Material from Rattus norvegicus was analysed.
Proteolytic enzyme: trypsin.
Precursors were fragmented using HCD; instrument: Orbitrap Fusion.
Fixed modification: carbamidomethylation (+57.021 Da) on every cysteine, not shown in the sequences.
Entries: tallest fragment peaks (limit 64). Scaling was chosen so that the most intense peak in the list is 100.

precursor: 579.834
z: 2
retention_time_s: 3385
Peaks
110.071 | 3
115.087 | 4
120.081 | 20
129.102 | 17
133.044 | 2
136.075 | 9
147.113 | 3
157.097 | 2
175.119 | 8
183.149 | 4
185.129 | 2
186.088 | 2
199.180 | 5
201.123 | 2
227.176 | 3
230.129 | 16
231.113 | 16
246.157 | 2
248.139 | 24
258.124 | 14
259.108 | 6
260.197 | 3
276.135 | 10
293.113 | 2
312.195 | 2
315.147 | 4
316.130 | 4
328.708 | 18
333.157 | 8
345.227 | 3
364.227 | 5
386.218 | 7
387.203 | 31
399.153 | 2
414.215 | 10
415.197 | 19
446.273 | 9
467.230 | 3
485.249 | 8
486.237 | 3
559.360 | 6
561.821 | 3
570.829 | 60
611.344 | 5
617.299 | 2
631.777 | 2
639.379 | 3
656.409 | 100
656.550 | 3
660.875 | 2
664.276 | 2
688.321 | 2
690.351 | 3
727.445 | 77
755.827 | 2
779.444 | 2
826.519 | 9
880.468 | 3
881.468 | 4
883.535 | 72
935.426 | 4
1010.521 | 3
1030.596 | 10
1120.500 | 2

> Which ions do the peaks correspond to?
Imm-F at 120.081, int GV-CO at 129.102, int GV at 157.097, y1 at 175.119, int TV at 201.123, y2 at 246.157, a2 at 248.139, b2-H2O at 258.124, b2-NH3 at 259.108, b2 at 276.135, b3-H2O at 315.147, b3-NH3 at 316.130, y6 2+ at 328.708, b3 at 333.157, y3 at 345.227, y7 2+ at 364.227, b4-H2O at 414.215, b4-NH3 at 415.197, y4 at 446.273, b5-H2O at 485.249, b5-NH3 at 486.237, y5 at 559.360, precursor-H2O 2+ at 570.829, y6-NH3 at 639.379, y6 at 656.409, y7 at 727.445, y8 at 826.519, y9 at 883.535, y10 at 1030.596

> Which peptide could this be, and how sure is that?
1. QFGVAPLTVAR, 0.99

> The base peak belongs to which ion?
Peak at m/z 656.409, assigned y6: the last 6 residues (PLTVAR), charge 1+.

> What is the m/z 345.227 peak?
Identity of m/z 345.227: y3 - the last 3 residues (VAR), charge 1+.